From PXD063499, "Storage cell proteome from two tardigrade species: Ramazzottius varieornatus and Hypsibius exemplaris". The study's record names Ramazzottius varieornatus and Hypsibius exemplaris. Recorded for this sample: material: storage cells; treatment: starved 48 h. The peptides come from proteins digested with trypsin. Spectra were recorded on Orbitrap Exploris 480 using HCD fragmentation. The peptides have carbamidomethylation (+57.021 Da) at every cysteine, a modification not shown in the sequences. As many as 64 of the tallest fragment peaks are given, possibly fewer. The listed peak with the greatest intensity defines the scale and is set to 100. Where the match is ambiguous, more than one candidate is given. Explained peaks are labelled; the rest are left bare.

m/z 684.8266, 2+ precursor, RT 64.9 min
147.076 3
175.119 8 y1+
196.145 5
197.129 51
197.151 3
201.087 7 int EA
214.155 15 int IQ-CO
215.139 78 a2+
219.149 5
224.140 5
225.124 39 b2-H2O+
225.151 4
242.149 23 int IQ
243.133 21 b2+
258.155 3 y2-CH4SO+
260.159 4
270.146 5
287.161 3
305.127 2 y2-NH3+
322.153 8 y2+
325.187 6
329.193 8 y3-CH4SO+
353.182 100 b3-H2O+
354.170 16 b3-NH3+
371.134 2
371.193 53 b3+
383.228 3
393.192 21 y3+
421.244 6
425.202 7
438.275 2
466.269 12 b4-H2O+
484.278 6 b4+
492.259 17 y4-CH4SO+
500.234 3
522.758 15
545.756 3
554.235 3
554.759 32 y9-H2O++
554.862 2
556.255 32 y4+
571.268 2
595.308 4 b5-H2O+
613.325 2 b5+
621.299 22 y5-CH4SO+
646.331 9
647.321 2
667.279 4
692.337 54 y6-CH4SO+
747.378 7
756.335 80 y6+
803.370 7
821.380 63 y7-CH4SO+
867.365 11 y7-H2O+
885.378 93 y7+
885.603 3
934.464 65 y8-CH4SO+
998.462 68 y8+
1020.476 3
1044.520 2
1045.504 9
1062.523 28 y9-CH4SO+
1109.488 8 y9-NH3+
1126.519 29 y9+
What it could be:
  EIQLEAEYAM(ox)R - very high
Calculated monoisotopic mass: 1367.6391 Da
Precursor mass error: -0.3 ppm
Backbone bonds with an ion: 8 of 10
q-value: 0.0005
Residues whose order the peaks leave open: E1-I2, A6-E7